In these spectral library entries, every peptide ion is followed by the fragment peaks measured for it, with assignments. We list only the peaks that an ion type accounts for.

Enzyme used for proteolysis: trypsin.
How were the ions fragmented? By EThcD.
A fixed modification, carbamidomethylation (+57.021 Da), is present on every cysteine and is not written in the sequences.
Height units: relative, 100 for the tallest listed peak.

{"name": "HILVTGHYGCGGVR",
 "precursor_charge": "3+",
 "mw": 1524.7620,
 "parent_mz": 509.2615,
 "peakList": [[159.100, 24.9, "z_1+"], [223.155, 15.0, "a_2+"], [251.150, 36.8, "b_2+"], [268.177, 26.6, "c_2+"], [372.211, 20.1, "z_4+"], [388.230, 14.8, "y_4+"], [480.329, 25.0, "c_4+"], [581.376, 57.1, "c_5+"], [589.261, 14.8, "z_6+"], [605.283, 17.4, "y_6+"], [638.398, 89.7, "c_6+"], [775.457, 100.0, "c_7+"], [889.385, 90.3, "z_8+"], [938.520, 20.7, "c_8+"], [946.406, 49.4, "z_9+"], [995.541, 18.7, "c_9+"], [996.547, 18.9, "c_9+ isotope"], [1047.454, 38.8, "z_10+"], [1155.570, 24.8, "c_10+"], [1156.577, 31.2, "c_10+ isotope"], [1212.591, 58.2, "c_11+"], [1259.604, 97.0, "z_12+"], [1269.611, 40.5, "c_12+"], [1368.680, 48.2, "c_13+"], [1369.684, 54.0, "c_13+ isotope"], [1373.694, 14.5, "z_13+H+"]]}
Chance of being right: 99%